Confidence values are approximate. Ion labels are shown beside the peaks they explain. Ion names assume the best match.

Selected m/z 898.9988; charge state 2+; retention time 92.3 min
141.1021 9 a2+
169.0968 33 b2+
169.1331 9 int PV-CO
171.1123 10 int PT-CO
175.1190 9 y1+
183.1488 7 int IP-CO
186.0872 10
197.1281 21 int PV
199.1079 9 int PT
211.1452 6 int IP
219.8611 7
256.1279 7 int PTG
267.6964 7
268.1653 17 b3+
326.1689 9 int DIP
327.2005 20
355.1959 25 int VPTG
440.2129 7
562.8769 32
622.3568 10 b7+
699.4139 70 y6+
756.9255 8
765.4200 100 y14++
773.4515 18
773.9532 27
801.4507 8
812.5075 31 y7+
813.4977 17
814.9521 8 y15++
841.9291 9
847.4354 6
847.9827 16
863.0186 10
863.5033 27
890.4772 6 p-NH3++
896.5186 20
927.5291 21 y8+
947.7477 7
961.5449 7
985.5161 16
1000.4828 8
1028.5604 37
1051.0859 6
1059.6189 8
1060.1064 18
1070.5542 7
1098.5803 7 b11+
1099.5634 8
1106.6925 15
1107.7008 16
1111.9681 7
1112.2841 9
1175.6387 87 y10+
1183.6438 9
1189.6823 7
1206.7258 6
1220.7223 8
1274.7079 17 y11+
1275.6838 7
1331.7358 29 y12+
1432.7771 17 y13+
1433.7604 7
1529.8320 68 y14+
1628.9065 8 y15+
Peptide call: APVPTGVFTDIPISNIR
Chance of being right: 0.99
Mods: none | Chemical formula: C82H133N21O24 | Theoretical neutral mass: 1795.9832 Da | Precursor error: -0.1 ppm | Matched intensity: 59% | Source protein: Dihydrolipoyllysine-residue acetyltransferase component of pyruvate dehydrogenase complex, mitochondrial (DLAT, P10515) | Location: 413-429 | Protein's organism: Homo sapiens | Precursor neutral mass: 1795.983 Da

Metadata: Sample species: Homo sapiens. Fragmentation was carried out by HCD.